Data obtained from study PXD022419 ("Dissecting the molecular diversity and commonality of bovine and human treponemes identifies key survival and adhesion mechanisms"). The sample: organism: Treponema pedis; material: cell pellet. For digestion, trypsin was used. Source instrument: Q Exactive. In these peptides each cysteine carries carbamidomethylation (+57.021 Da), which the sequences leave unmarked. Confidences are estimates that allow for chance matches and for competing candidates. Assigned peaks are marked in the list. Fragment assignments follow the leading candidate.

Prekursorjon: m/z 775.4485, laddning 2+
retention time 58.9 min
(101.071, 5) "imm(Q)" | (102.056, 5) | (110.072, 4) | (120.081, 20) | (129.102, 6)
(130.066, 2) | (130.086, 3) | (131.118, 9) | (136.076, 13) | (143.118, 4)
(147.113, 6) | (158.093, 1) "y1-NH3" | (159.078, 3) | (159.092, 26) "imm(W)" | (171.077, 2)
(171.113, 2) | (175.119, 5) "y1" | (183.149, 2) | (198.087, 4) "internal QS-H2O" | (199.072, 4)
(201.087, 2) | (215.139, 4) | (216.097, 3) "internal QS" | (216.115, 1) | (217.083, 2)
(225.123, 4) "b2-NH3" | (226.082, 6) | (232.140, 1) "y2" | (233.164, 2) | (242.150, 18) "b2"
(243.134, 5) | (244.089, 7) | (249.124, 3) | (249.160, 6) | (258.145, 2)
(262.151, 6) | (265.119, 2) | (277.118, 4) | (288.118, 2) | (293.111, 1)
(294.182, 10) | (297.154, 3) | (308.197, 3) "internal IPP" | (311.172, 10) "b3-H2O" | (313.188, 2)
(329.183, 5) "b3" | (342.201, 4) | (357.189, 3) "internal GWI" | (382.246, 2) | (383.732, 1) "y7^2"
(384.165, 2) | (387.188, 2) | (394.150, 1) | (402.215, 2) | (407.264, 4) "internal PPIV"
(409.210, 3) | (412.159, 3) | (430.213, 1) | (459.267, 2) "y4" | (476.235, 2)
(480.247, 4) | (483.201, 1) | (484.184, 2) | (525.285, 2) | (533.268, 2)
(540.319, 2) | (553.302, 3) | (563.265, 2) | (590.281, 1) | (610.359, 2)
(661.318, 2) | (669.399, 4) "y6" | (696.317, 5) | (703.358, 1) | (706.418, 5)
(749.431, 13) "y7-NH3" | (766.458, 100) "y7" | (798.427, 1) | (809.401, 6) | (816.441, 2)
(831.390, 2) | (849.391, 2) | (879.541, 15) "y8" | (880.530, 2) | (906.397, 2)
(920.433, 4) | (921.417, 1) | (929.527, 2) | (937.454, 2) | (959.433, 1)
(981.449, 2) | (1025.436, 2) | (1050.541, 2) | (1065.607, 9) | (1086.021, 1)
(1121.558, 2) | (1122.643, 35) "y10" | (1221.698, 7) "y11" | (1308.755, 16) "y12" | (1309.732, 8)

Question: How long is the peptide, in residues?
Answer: Length: 14 residues.

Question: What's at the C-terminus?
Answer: Arginine [R].

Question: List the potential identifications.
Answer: LQSVGWIPPIVQGR, 99%
Looks chimeric with: IFFAHSILTSGLDASAQSAEEK, charge 3, m/z 774.73; its peaks: y1 147.11, y4 476.24, y5 563.27, b6 703.36, b7 816.44, y8 849.39, y9 920.43, b8 929.53